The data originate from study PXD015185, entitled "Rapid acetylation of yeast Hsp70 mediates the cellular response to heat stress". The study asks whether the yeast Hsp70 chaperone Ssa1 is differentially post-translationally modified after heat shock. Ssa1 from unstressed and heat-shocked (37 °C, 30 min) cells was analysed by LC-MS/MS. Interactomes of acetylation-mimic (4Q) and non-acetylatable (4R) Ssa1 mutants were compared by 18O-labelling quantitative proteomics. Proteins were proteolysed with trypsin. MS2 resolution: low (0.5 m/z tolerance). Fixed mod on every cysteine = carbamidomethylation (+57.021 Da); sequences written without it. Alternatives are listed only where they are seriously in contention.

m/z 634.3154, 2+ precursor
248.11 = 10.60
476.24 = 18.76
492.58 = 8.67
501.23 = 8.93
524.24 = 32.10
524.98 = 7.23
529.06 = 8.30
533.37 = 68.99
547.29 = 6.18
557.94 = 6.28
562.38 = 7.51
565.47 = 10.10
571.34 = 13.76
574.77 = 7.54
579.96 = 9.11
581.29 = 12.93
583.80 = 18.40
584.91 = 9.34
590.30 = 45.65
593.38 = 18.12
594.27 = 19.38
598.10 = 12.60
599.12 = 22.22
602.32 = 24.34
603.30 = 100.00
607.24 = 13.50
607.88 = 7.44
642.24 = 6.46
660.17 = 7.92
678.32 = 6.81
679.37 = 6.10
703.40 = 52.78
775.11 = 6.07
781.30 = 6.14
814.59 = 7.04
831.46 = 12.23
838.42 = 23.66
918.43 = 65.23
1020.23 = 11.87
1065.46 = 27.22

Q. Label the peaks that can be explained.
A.
mz,ion
248.11,y2
476.24,y4
524.24,y9-H2O++
533.37,y9++
547.29,b5-H2O
574.77,y10-H2O++
583.80,y10++
590.30,y5
660.17,b6-H2O
678.32,b6
703.40,y6
831.46,y7
918.43,y8
1065.46,y9

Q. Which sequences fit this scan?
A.
#1 TTM(+15.99)SQLNDITK - 0.99

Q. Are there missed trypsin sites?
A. No site was missed.

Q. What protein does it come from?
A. Ubiquitin ligase-binding protein BUL1 (BUL1, P48524), residues 497 to 507.